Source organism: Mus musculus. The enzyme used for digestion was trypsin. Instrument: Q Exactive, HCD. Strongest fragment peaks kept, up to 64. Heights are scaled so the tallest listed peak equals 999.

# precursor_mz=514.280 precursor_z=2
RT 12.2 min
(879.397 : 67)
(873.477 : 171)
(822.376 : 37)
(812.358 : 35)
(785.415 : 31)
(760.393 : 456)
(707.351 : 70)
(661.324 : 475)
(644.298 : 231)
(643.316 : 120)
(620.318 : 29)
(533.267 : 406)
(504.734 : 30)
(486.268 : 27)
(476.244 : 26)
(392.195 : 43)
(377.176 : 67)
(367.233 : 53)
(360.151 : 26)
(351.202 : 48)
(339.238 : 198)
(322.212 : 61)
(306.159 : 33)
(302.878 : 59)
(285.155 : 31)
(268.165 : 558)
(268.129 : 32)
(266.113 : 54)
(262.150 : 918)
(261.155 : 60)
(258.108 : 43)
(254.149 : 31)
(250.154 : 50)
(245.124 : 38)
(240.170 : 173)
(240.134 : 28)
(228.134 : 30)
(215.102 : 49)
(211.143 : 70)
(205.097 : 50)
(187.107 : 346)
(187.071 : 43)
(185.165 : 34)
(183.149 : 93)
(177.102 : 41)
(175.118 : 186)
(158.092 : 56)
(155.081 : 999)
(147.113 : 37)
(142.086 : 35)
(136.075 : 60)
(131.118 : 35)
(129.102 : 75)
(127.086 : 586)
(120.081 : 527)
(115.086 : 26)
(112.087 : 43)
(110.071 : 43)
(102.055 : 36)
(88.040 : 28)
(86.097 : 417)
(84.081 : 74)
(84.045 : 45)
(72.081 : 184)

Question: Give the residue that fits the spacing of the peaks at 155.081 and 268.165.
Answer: The difference is 113.084, which corresponds to leucine or isoleucine (L/I), residue mass 113.084.

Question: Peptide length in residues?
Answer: 10 residues in total.

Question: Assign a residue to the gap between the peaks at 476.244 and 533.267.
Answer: A residue mass of 57.021, that of glycine (G), matches the observed gap of 57.023.

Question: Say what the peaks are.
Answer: y1 175.118, y2 262.150, y3 377.176, y4 476.244, y5 533.267, y6 661.324, y7 760.393, y8 873.477, b2 155.081, b3 268.165, b4 367.233, y1-NH3 158.092, y2-NH3 245.124, y3-NH3 360.151, y6-H2O 643.316, y6-NH3 644.298, b3-H2O 250.154, a2 127.086, a3 240.170, a4 339.238, int PL-CO 183.149, int VD-CO 187.107, int PL 211.143, int VD 215.102, int VQ 228.134, int VQG 285.155, V immonium 72.081, Q-NH3 immonium 84.045, L/I immonium 86.097, D immonium 88.040, R-NH3 immonium 112.087

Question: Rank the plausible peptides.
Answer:
#1 GPLVQGVDSR (confidence 99%)

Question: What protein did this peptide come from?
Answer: Titin (Ttn, A2ASS6), residues 3746 to 3755.